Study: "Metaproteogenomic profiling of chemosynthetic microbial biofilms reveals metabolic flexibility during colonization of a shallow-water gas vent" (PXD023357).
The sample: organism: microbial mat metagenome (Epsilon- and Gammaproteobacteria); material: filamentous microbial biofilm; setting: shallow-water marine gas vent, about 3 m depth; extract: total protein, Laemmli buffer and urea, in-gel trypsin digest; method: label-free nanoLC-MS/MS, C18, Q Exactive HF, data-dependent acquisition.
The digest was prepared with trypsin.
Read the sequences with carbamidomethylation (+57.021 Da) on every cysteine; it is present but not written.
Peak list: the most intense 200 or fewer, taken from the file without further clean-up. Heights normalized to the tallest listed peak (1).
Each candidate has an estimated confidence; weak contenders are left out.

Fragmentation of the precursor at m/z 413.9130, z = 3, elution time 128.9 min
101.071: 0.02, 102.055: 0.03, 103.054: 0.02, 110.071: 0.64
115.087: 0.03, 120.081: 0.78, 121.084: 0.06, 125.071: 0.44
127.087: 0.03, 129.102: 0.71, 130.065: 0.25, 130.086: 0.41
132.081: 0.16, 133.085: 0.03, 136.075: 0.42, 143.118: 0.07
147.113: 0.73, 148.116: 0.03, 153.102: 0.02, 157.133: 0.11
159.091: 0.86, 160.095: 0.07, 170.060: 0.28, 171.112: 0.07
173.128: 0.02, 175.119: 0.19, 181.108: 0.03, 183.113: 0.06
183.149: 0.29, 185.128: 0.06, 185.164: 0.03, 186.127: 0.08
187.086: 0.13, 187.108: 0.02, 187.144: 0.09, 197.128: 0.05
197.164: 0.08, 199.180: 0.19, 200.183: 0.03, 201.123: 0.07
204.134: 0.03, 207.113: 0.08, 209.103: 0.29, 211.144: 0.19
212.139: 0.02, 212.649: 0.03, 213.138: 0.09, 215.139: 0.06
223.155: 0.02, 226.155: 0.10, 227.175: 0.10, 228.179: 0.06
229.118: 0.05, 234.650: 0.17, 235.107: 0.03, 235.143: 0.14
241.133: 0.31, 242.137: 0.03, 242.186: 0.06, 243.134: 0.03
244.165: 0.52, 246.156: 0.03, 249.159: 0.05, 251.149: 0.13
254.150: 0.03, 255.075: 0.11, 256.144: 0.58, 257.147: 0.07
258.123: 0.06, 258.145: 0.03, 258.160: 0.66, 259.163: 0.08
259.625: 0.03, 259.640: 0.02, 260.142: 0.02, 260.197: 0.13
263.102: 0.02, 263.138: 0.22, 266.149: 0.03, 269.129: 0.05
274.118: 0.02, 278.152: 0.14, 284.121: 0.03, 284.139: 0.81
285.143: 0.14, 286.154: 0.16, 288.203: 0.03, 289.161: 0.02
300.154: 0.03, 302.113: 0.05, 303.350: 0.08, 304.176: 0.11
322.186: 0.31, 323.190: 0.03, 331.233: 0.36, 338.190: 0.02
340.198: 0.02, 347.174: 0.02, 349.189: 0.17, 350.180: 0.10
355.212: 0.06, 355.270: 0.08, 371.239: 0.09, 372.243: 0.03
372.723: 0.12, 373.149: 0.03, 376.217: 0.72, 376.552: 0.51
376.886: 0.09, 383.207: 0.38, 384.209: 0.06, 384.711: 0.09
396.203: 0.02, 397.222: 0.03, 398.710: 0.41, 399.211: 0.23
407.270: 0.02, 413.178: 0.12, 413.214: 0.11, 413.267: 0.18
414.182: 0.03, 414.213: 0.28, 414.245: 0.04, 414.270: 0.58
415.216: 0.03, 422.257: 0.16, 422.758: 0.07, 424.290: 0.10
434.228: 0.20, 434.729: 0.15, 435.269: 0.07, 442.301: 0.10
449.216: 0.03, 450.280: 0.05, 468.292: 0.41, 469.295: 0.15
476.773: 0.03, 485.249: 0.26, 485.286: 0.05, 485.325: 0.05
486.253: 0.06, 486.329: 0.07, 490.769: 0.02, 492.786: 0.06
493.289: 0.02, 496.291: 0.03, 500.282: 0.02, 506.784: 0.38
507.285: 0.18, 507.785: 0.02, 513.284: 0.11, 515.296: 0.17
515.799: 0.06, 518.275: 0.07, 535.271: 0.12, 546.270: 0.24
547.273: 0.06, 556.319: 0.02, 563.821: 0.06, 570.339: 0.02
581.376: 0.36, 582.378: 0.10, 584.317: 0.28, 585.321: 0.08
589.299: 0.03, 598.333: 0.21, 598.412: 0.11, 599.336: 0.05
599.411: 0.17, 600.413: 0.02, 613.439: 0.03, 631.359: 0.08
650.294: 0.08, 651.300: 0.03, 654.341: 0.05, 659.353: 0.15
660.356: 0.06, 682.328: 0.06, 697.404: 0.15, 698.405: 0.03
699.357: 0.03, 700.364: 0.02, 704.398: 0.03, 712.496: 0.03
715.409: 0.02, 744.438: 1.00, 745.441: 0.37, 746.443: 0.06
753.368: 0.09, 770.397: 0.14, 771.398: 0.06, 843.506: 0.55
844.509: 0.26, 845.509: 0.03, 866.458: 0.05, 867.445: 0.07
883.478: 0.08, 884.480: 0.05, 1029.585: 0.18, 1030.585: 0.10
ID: LPWVYLHAIK
Estimated confidence: 0.99
PTMs: none
Elemental formula: C63H94N14O12
Calculated mass: 1238.7176 Da
Precursor error: -0.3 ppm
Matched intensity: 47%
Bond coverage: 9 of 9
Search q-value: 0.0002
Measured neutral mass: 1238.717 Da
Fragment matches:
- immonium H, 110.07
- y(1)-H2O+, 129.10
- y(1)-NH3+, 130.09
- immonium Y, 136.08
- y(1)+, 147.11
- y(1)+ isotope, 148.12
- immonium W, 159.09
- immonium W isotope, 160.10
- a(2)+, 183.15
- b(2)+, 211.14
- y(4)++, 234.65
- y(2)-H2O+, 242.19
- y(2)+, 260.20
- LHA internal, 322.19
- LHA internal isotope, 323.19
- y(3)+, 331.23
- y(6)++, 372.72
- y(9)+++, 376.22
- y(9)+++ isotope, 376.55
- y(9)+++ 2nd isotope, 376.89
- PWV internal, 383.21
- PWV internal isotope, 384.21
- b(3)+, 397.22
- YLH internal, 414.21
- YLH internal isotope, 415.22
- y(7)++, 422.26
- y(7)++ isotope, 422.76
- LHAI internal, 435.27
- WVY internal, 449.22
- y(4)-H2O+, 450.28
- y(4)+, 468.29
- y(4)+ isotope, 469.30
- YLHA internal, 485.25
- YLHA internal isotope, 486.25
- b(8)++, 490.77
- b(4)+, 496.29
- y(8)-NH3++, 506.78
- y(8)-NH3++ isotope, 507.29
- y(8)-NH3++ 2nd isotope, 507.79
- VYLH internal, 513.28
- y(8)++, 515.30
- y(8)++ isotope, 515.80
- PWVY internal, 546.27
- PWVY internal isotope, 547.27
- y(9)++, 563.82
- y(5)+, 581.38
- y(5)+ isotope, 582.38
- a(5)+, 631.36
- b(5)+, 659.35
- b(5)+ isotope, 660.36
- y(6)+, 744.44
- y(6)+ isotope, 745.44
- y(6)+ 2nd isotope, 746.44
- y(7)+, 843.51
- y(7)+ isotope, 844.51
- y(7)+ 2nd isotope, 845.51
- y(8)+, 1029.59
- y(8)+ isotope, 1030.59